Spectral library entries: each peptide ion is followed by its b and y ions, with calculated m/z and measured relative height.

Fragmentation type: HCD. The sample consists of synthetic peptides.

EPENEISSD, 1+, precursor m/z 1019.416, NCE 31
-----
227.103 | 23.8 <b2>
470.188 | 71.4 <b4>
599.231 | 100.0 <b5>
712.315 | 47.6 <b6>
890.374 | 19.0 <y8>
-----

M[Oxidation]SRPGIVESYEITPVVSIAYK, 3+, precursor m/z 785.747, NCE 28
-----
147.113 | 25.0 <y1>
438.763 | 25.0 <y8^2>
443.726 | 12.5 <b8^2>
487.242 | 25.0 <b9^2>
489.287 | 12.5 <y9^2>
633.295 | 25.0 <b11^2>
658.334 | 25.0 <b6>
680.398 | 25.0 <y6>
740.361 | 25.0 <b13^2>
757.403 | 25.0 <b7>
876.519 | 100.0 <y8>
886.445 | 25.0 <b8>
973.477 | 25.0 <b9>
977.567 | 37.5 <y9>
1090.651 | 12.5 <y10>
1265.583 | 50.0 <b11>
-----

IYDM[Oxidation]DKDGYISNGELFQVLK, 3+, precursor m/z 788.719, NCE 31
-----
147.113 | 42.5 <y1>
244.166 | 4.1 <y4^2>
260.197 | 43.8 <y2>
277.155 | 38.4 <b2>
359.265 | 34.3 <y3>
392.182 | 21.9 <b3>
487.324 | 37.0 <y4>
539.217 | 11.0 <b4>
559.229 | 9.6 <b9^2>
634.392 | 69.9 <y5>
654.244 | 12.3 <b5>
659.287 | 5.5 <b11^2>
744.819 | 9.6 <b13^2>
747.476 | 68.5 <y6>
782.339 | 6.8 <b6>
809.341 | 4.1 <b14^2>
876.519 | 24.7 <y7>
897.366 | 9.6 <b7>
913.470 | 5.5 <y16^2>
933.540 | 71.2 <y8>
954.387 | 31.5 <b8>
986.988 | 6.8 <y17^2>
1044.501 | 16.4 <y18^2>
1047.583 | 47.9 <y9>
1126.033 | 11.0 <y19^2>
1134.615 | 100.0 <y10>
1230.535 | 12.3 <b10>
1247.699 | 16.4 <y11>
1317.567 | 4.1 <b11>
1582.811 | 5.5 <y14>
-----

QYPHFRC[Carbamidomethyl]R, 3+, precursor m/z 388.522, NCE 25
-----
175.119 | 2.0 <y1>
319.663 | 9.0 <y4^2>
388.193 | 37.0 <y5^2>
436.719 | 100.0 <y6^2>
495.224 | 1.0 <b7^2>
518.251 | 7.0 <y7^2>
-----

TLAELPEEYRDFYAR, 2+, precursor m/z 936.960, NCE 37
-----
175.119 | 71.0 <y1>
215.139 | 100.0 <b2>
246.156 | 11.0 <y2>
286.176 | 75.0 <b3>
409.219 | 9.0 <y3>
415.219 | 39.0 <b4>
495.743 | 24.0 <y7^2>
528.303 | 4.0 <b5>
556.288 | 75.0 <y4>
560.265 | 12.0 <y8^2>
671.315 | 15.0 <y5>
673.312 | 21.0 <y10^2>
729.854 | 37.0 <y11^2>
794.376 | 3.0 <y12^2>
829.894 | 8.0 <y13^2>
886.436 | 5.0 <y14^2>
990.479 | 4.0 <y7>
1119.522 | 4.0 <y8>
1202.605 | 3.0 <b10>
1248.564 | 3.0 <y9>
1317.632 | 13.0 <b11>
1345.617 | 13.0 <y10>
-----

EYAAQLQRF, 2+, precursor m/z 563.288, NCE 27
-----
166.086 | 9.0 <y1>
293.113 | 24.0 <b2>
322.187 | 26.0 <y2>
346.198 | 7.0 <y5^2>
364.150 | 14.0 <b3>
381.716 | 7.0 <y6^2>
417.235 | 5.0 <y7^2>
435.187 | 4.0 <b4>
450.246 | 45.0 <y3>
480.749 | 13.0 <b8^2>
498.767 | 5.0 <y8^2>
676.330 | 2.0 <b6>
691.389 | 81.0 <y5>
762.426 | 76.0 <y6>
833.463 | 100.0 <y7>
996.526 | 3.0 <y8>
-----

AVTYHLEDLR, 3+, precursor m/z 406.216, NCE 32
-----
171.113 | 10.0 <b2>
175.119 | 10.0 <y1>
288.203 | 100.0 <y2>
391.711 | 40.0 <y6^2>
403.230 | 6.0 <y3>
473.243 | 6.0 <y7^2>
523.767 | 5.0 <y8^2>
532.273 | 18.0 <y4>
645.357 | 44.0 <y5>
782.416 | 25.0 <y6>
945.479 | 3.0 <y7>
-----

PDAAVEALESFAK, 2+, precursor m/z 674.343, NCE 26
-----
147.113 | 8.0 <y1>
213.087 | 51.0 <b2>
218.150 | 9.0 <y2>
284.124 | 63.0 <b3>
355.161 | 85.0 <b4>
365.218 | 6.0 <y3>
452.250 | 21.0 <y4>
454.230 | 55.0 <b5>
497.266 | 1.0 <y9^2>
568.303 | 1.0 <y11^2>
581.293 | 19.0 <y5>
583.272 | 22.0 <b6>
654.309 | 14.0 <b7>
694.377 | 24.0 <y6>
765.414 | 40.0 <y7>
767.393 | 7.0 <b8>
894.457 | 100.0 <y8>
896.436 | 7.0 <b9>
983.468 | 3.0 <b10>
993.525 | 60.0 <y9>
1064.562 | 30.0 <y10>
1135.599 | 37.0 <y11>
1201.573 | 2.0 <b12>
1250.626 | 21.0 <y12>
-----

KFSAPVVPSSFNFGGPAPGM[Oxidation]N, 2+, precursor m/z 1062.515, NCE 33
-----
276.171 | 2.0 <b2>
280.096 | 10.0 <y2>
337.118 | 7.0 <y3>
363.203 | 1.0 <b3>
434.170 | 100.0 <y4>
434.240 | 7.0 <b4>
505.208 | 2.0 <y5>
602.260 | 7.0 <y6>
630.361 | 5.0 <b6>
659.282 | 4.0 <y7>
716.303 | 3.0 <y8>
729.429 | 21.0 <b7>
1395.600 | 1.0 <y14>
-----

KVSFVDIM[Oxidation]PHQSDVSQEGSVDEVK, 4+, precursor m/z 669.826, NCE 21
-----
147.113 | 4.7 <y1>
246.181 | 5.8 <y2>
295.163 | 1.2 <y5^2>
338.679 | 2.3 <y6^2>
367.190 | 2.3 <y7^2>
375.224 | 1.2 <y3>
431.711 | 3.5 <y8^2>
468.747 | 3.5 <b8^2>
490.251 | 14.0 <y4>
495.741 | 15.1 <y9^2>
500.910 | 3.5 <b13^3>
533.933 | 4.7 <b14^3>
539.257 | 8.1 <y10^2>
561.340 | 1.2 <b5>
562.943 | 17.4 <b15^3>
589.319 | 11.6 <y5>
605.630 | 3.5 <b16^3>
648.644 | 25.6 <b17^3>
667.646 | 5.8 <y18^3>
676.366 | 19.8 <b6>
693.348 | 1.2 <b12^2>
696.662 | 2.3 <b19^3>
733.373 | 90.7 <y7>
750.861 | 45.3 <b13^2>
789.451 | 2.3 <b7>
800.395 | 100.0 <b14^2>
843.911 | 47.7 <b15^2>
862.415 | 46.5 <y8>
907.941 | 41.9 <b16^2>
972.462 | 3.5 <b17^2>
990.474 | 4.7 <y9>
1000.965 | 2.3 <y18^2>
-----